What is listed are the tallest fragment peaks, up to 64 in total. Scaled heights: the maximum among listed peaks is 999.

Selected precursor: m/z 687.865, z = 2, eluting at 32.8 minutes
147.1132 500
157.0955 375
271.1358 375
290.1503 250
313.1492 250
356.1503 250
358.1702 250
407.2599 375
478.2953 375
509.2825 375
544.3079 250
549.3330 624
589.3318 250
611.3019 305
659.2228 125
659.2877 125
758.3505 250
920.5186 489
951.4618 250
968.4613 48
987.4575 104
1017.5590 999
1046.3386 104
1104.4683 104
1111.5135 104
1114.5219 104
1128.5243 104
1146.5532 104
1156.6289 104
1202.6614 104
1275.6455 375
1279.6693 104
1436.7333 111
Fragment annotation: 147.1132 y1, 157.0955 b2, 271.1358 b3, 356.1503 GNSP internal, 358.1702 b4, 407.2599 y3, 478.2953 y4, 509.2825 y9^2, 549.3330 y5, 611.3019 PEEIAA internal, 920.5186 y8, 968.4613 b10, 1017.5590 y9, 1275.6455 y12
Suggested sequence: VGNSPEEIAAFLK - confident
Modifications: none
Elemental formula: C62H99N15O20
Intensity explained: 66%
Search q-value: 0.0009
Protein: Brefeldin A-inhibited guanine nucleotide-exchange protein 2 (LOC101501453, A0A1S2XPV0)
Location: 648-660
Protein's organism: Cicer arietinum
Residues whose order the peaks leave open: E6-I8, F11-L12

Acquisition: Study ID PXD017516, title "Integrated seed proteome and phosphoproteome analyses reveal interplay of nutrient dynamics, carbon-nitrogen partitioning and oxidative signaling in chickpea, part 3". The sample derives from Cicer arietinum. The peptides result from digestion with trypsin. Spectra from TripleTOF 6600.